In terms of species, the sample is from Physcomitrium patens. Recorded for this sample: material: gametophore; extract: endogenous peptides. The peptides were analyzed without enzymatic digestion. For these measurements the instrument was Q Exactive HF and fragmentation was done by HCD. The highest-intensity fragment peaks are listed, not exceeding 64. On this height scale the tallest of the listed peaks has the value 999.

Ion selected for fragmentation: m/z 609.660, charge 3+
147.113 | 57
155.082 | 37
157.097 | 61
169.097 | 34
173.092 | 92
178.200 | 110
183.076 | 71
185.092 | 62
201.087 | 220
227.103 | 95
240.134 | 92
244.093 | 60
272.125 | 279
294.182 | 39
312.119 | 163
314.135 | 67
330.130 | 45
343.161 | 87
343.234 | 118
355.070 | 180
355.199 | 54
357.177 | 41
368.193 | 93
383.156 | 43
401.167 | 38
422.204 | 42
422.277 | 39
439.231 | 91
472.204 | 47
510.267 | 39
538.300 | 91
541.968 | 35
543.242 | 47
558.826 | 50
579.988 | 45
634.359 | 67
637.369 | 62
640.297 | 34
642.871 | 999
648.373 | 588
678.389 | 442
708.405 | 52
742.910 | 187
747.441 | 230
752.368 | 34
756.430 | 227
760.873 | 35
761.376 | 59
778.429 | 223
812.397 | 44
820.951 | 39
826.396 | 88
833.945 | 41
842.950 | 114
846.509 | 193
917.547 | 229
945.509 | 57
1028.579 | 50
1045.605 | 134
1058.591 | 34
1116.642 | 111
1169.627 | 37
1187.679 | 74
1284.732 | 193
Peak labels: y1 = 147.113; int(AP) = 169.097; int(AE-CO) = 173.092; int(AE-H2O) = 183.076; int(AE) = 201.087; int(PE) = 227.103; int(APA) = 240.134; b3 = 272.125; y2 = 294.182; int(EAE-H2O) = 312.119; int(EAE) = 330.130; b4 = 343.161; int(PEK) = 355.199; int(PAAQ) = 368.193; int(AEAE) = 401.167; y3 = 422.277; int(PAAQA) = 439.231; b5 = 472.204; int(PAAQAV) = 538.300; b6 = 543.242; y10(2+) = 558.826; y12-NH3(2+) = 634.359; b7 = 640.297; y12(2+) = 642.871; y5 = 648.373; y13(2+) = 678.389; y14(2+) = 742.910; y6 = 747.441; y15(2+) = 778.429; y16-H2O(2+) = 833.945; y16(2+) = 842.950; y7 = 846.509; y8 = 917.547; y9-NH3 = 1028.579; y9 = 1045.605; y10 = 1116.642; y11 = 1187.679; y12 = 1284.732
Match: AAEAEAPAAQAVVPEKFK [near certain, 99%]
Elemental formula: C82H131N21O26
Share of listed intensity explained: 77%
Bonds covered: 15 of 17
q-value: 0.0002
From protein: ATP synthase F1 complex delta/epsilon subunit N-terminal domain-containing protein (LOC112281915, A0A2K1KQR0)
Location: 26-43
Protein's organism: Physcomitrium patens
Measured neutral mass: 1825.958 Da
Order not fixed by the main ion series: P14-E15